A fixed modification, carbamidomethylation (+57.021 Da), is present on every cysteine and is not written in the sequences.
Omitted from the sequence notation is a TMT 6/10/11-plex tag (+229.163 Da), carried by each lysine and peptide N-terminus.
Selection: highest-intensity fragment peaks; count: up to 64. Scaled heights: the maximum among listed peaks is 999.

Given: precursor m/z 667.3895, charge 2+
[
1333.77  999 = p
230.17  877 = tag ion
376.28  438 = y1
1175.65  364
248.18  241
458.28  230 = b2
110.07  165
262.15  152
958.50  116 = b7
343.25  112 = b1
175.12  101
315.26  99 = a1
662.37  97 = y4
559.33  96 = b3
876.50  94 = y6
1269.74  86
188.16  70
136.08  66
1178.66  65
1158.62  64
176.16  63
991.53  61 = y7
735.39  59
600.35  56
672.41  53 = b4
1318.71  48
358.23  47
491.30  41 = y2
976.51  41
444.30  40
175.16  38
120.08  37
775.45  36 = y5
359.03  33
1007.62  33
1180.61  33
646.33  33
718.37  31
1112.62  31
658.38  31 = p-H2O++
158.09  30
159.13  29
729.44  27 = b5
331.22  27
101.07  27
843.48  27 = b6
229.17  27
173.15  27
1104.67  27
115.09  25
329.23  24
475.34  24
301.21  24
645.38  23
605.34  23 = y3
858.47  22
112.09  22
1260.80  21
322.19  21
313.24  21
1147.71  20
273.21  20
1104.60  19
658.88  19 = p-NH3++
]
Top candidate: LDTLGNDK
Confidence: 99%
Other contenders: n/a
Molecular formula: C52[13C]8H102N12[15N]2O19
Theoretical neutral mass: 1332.7655 Da
Intensity explained: 58%
Backbone bonds with an ion: 7 of 7
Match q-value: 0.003
Protein: Keratin, type II cytoskeletal 4 (KRT4, P19013)
Protein's organism: Homo sapiens
Observed mass: 1332.764 Da
Peptide ends: one end was not made by the enzyme
Stretches of unproven order: none

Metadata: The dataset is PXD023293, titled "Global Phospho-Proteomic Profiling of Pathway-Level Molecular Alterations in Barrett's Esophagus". The material is from Homo sapiens. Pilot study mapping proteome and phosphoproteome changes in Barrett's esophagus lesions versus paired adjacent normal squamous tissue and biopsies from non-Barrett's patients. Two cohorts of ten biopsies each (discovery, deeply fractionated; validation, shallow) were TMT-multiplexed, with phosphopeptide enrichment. The sample: material: esophageal biopsy; multiplexed: Barrett's esophagus, paired adjacent normal and non-Barrett's control biopsies. The proteins had been digested by trypsin. Spectra from Q Exactive HF-X. The peak lists were processed by MaxQuant, which moves fragments of known charge to their 1+ m/z.